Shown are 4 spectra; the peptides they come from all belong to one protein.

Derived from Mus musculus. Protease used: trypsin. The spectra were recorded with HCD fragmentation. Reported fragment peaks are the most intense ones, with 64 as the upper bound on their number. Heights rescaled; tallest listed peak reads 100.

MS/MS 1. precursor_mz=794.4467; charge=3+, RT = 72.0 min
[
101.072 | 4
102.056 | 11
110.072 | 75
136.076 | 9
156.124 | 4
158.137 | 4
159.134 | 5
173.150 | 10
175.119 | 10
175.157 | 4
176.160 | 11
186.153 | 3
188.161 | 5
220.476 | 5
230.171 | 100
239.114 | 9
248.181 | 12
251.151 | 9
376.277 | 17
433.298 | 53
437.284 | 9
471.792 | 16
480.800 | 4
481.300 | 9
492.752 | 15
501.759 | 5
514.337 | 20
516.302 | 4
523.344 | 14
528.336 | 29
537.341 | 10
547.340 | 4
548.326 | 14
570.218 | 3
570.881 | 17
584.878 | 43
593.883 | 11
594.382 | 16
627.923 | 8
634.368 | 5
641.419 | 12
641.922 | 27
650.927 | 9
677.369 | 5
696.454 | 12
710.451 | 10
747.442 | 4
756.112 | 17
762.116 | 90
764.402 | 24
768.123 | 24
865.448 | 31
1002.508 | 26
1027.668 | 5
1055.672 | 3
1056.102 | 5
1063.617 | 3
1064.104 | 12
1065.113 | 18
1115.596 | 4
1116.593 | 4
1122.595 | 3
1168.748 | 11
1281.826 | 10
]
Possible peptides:
1. (tmt)-GTQK(tmt)S(ph)IIIHTSEDGK(tmt) | 99%
Labelled peaks:
[
101.072 | 4 [Imm-Q]
102.056 | 11 [Imm-E]
110.072 | 75 [Imm-H]
136.076 | 9 [n/a]
156.124 | 4 [n/a]
158.137 | 4 [n/a]
159.134 | 5 [n/a]
173.150 | 10 [n/a]
175.119 | 10 [n/a]
175.157 | 4 [n/a]
176.160 | 11 [n/a]
186.153 | 3 [n/a]
188.161 | 5 [n/a]
220.476 | 5 [n/a]
230.171 | 100 [cleaved tag]
239.114 | 9 [internal HT]
248.181 | 12 [n/a]
251.151 | 9 [internal IH]
376.277 | 17 [y1]
433.298 | 53 [y2]
437.284 | 9 [b4++]
471.792 | 16 [b5-H3PO4++]
480.800 | 4 [n/a]
481.300 | 9 [n/a]
492.752 | 15 [y7-H2O++]
501.759 | 5 [y7++]
514.337 | 20 [n/a]
516.302 | 4 [b3]
523.344 | 14 [n/a]
528.336 | 29 [b6-H3PO4++]
537.341 | 10 [n/a]
547.340 | 4 [n/a]
548.326 | 14 [y3]
570.218 | 3 [n/a]
570.881 | 17 [n/a]
584.878 | 43 [b7-H3PO4++]
593.883 | 11 [n/a]
594.382 | 16 [n/a]
627.923 | 8 [n/a]
634.368 | 5 [n/a]
641.419 | 12 [b8-H3PO4++]
641.922 | 27 [n/a]
650.927 | 9 [n/a]
677.369 | 5 [y4]
696.454 | 12 [n/a]
710.451 | 10 [n/a]
747.442 | 4 [n/a]
756.112 | 17 [n/a]
762.116 | 90 [n/a]
764.402 | 24 [y5]
768.123 | 24 [n/a]
865.448 | 31 [y6]
1002.508 | 26 [y7]
1027.668 | 5 [n/a]
1055.672 | 3 [b6-H3PO4]
1056.102 | 5 [n/a]
1063.617 | 3 [n/a]
1064.104 | 12 [n/a]
1065.113 | 18 [n/a]
1115.596 | 4 [y8]
1116.593 | 4 [y8 13C]
1122.595 | 3 [n/a]
1168.748 | 11 [b7-H3PO4]
1281.826 | 10 [b8-H3PO4]
]

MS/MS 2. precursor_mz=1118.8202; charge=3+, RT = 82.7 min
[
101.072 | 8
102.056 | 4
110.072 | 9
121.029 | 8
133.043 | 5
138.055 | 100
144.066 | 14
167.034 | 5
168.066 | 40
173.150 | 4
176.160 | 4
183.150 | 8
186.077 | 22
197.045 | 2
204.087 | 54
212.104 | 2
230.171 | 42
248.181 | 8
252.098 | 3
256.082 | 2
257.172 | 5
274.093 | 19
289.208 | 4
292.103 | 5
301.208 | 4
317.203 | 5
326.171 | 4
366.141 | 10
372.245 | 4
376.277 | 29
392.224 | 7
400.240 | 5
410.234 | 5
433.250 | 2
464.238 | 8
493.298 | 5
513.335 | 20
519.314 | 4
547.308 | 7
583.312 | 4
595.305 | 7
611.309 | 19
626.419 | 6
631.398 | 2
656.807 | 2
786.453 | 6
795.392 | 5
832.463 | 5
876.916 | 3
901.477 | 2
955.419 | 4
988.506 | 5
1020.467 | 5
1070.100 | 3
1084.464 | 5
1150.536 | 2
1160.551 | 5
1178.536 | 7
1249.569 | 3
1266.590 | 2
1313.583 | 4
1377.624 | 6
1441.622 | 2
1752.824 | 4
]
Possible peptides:
1. (tmt)-SM(ox)FPSC(cam)EGTAQPLDNS(ph)M(ox)GDSDC(cam)LHK(tmt) | 95%
Labelled peaks:
[
101.072 | 8 [Imm-Q]
102.056 | 4 [Imm-E]
110.072 | 9 [Imm-H]
121.029 | 8 [n/a]
133.043 | 5 [Imm-C(cam)]
138.055 | 100 [n/a]
144.066 | 14 [n/a]
167.034 | 5 [n/a]
168.066 | 40 [n/a]
173.150 | 4 [n/a]
176.160 | 4 [n/a]
183.150 | 8 [n/a]
186.077 | 22 [n/a]
197.045 | 2 [n/a]
204.087 | 54 [n/a]
212.104 | 2 [n/a]
230.171 | 42 [cleaved tag]
248.181 | 8 [n/a]
252.098 | 3 [n/a]
256.082 | 2 [n/a]
257.172 | 5 [y2++]
274.093 | 19 [n/a]
289.208 | 4 [a1]
292.103 | 5 [n/a]
301.208 | 4 [n/a]
317.203 | 5 [b1]
326.171 | 4 [internal PLD]
366.141 | 10 [n/a]
372.245 | 4 [n/a]
376.277 | 29 [y1]
392.224 | 7 [n/a]
400.240 | 5 [b2-CH4SO]
410.234 | 5 [n/a]
433.250 | 2 [n/a]
464.238 | 8 [b2]
493.298 | 5 [n/a]
513.335 | 20 [y2]
519.314 | 4 [n/a]
547.308 | 7 [b3-CH4SO]
583.312 | 4 [a3]
595.305 | 7 [n/a]
611.309 | 19 [b3]
626.419 | 6 [y3]
631.398 | 2 [n/a]
656.807 | 2 [n/a]
786.453 | 6 [y4]
795.392 | 5 [b5]
832.463 | 5 [n/a]
876.916 | 3 [n/a]
901.477 | 2 [y5]
955.419 | 4 [b6]
988.506 | 5 [y6]
1020.467 | 5 [b7-CH4SO]
1070.100 | 3 [n/a]
1084.464 | 5 [b7]
1150.536 | 2 [n/a]
1160.551 | 5 [y8]
1178.536 | 7 [b9-CH4SO]
1249.569 | 3 [b10-CH4SO]
1266.590 | 2 [n/a]
1313.583 | 4 [b10]
1377.624 | 6 [b11-CH4SO]
1441.622 | 2 [b11]
1752.824 | 4 [n/a]
]

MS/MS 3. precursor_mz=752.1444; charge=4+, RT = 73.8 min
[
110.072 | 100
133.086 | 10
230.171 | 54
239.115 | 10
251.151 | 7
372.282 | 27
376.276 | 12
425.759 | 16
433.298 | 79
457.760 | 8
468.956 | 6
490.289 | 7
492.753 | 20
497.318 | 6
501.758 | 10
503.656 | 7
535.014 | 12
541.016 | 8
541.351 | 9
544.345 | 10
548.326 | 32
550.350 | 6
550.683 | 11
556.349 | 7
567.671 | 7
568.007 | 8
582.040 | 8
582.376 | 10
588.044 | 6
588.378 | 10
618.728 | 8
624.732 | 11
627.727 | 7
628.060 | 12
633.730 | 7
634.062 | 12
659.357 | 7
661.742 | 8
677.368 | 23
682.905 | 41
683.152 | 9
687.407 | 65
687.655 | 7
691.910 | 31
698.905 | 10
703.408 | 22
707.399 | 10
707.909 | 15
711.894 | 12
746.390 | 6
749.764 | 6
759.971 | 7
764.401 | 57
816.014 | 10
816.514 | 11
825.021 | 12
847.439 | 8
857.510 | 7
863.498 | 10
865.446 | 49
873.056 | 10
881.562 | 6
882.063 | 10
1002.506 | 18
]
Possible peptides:
1. (tmt)-M(ox)IQRGT(ph)QK(tmt)S(ph)IIIHTSEDGK(tmt) | 99%
Labelled peaks:
[
110.072 | 100 [Imm-H]
133.086 | 10 [n/a]
230.171 | 54 [cleaved tag]
239.115 | 10 [internal HT]
251.151 | 7 [internal IH]
372.282 | 27 [n/a]
376.276 | 12 [y1]
425.759 | 16 [n/a]
433.298 | 79 [y2]
457.760 | 8 [b6-H3PO4++]
468.956 | 6 [n/a]
490.289 | 7 [b2]
492.753 | 20 [y7-H2O++]
497.318 | 6 [n/a]
501.758 | 10 [y7++]
503.656 | 7 [n/a]
535.014 | 12 [n/a]
541.016 | 8 [n/a]
541.351 | 9 [n/a]
544.345 | 10 [n/a]
548.326 | 32 [y3]
550.350 | 6 [n/a]
550.683 | 11 [n/a]
556.349 | 7 [n/a]
567.671 | 7 [n/a]
568.007 | 8 [n/a]
582.040 | 8 [n/a]
582.376 | 10 [n/a]
588.044 | 6 [n/a]
588.378 | 10 [n/a]
618.728 | 8 [n/a]
624.732 | 11 [n/a]
627.727 | 7 [n/a]
628.060 | 12 [n/a]
633.730 | 7 [n/a]
634.062 | 12 [n/a]
659.357 | 7 [y4-H2O]
661.742 | 8 [n/a]
677.368 | 23 [y4]
682.905 | 41 [n/a]
683.152 | 9 [n/a]
687.407 | 65 [n/a]
687.655 | 7 [n/a]
691.910 | 31 [n/a]
698.905 | 10 [n/a]
703.408 | 22 [n/a]
707.399 | 10 [n/a]
707.909 | 15 [n/a]
711.894 | 12 [n/a]
746.390 | 6 [y5-H2O]
749.764 | 6 [n/a]
759.971 | 7 [n/a]
764.401 | 57 [y5]
816.014 | 10 [n/a]
816.514 | 11 [n/a]
825.021 | 12 [n/a]
847.439 | 8 [y6-H2O]
857.510 | 7 [n/a]
863.498 | 10 [n/a]
865.446 | 49 [y6]
873.056 | 10 [n/a]
881.562 | 6 [n/a]
882.063 | 10 [n/a]
1002.506 | 18 [y7]
]

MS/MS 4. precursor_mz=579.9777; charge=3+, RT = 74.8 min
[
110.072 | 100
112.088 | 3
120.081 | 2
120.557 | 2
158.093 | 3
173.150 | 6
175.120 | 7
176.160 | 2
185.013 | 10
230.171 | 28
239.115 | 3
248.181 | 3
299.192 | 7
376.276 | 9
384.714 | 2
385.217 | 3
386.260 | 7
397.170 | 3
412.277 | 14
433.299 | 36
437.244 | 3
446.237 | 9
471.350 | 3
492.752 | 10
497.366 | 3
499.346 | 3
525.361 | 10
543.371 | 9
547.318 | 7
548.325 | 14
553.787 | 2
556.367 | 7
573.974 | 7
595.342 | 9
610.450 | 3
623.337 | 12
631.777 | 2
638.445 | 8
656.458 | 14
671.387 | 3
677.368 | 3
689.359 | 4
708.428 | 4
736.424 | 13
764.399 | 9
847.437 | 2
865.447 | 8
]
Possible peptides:
1. (tmt)-S(ph)IIIHTSEDGK(tmt) | 99%
Labelled peaks:
[
110.072 | 100 [Imm-H]
112.088 | 3 [n/a]
120.081 | 2 [n/a]
120.557 | 2 [n/a]
158.093 | 3 [n/a]
173.150 | 6 [n/a]
175.120 | 7 [n/a]
176.160 | 2 [n/a]
185.013 | 10 [n/a]
230.171 | 28 [cleaved tag]
239.115 | 3 [internal HT]
248.181 | 3 [n/a]
299.192 | 7 [n/a]
376.276 | 9 [y1]
384.714 | 2 [n/a]
385.217 | 3 [n/a]
386.260 | 7 [n/a]
397.170 | 3 [b1]
412.277 | 14 [b2-H3PO4]
433.299 | 36 [y2]
437.244 | 3 [b5++]
446.237 | 9 [n/a]
471.350 | 3 [n/a]
492.752 | 10 [y7-H2O++]
497.366 | 3 [n/a]
499.346 | 3 [n/a]
525.361 | 10 [b3-H3PO4]
543.371 | 9 [n/a]
547.318 | 7 [prec-H3PO4+++]
548.325 | 14 [y3]
553.787 | 2 [n/a]
556.367 | 7 [n/a]
573.974 | 7 [prec-H2O+++]
595.342 | 9 [a3]
610.450 | 3 [n/a]
623.337 | 12 [b3]
631.777 | 2 [n/a]
638.445 | 8 [b4-H3PO4]
656.458 | 14 [n/a]
671.387 | 3 [y10++]
677.368 | 3 [y4]
689.359 | 4 [n/a]
708.428 | 4 [a4]
736.424 | 13 [b4]
764.399 | 9 [y5]
847.437 | 2 [y6-H2O]
865.447 | 8 [y6]
]

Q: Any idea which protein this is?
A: Cannabinoid receptor 1 (Cnr1, P47746).

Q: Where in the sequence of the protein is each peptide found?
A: MIQRGTQKSIIIHTSEDGK (309-327), GTQKSIIIHTSEDGK (313-327), SIIIHTSEDGK (317-327), SMFPSCEGTAQPLDNSMGDSDCLHK (411-435).

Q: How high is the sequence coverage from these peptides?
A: Sequence coverage: 44/473 residues, 9%.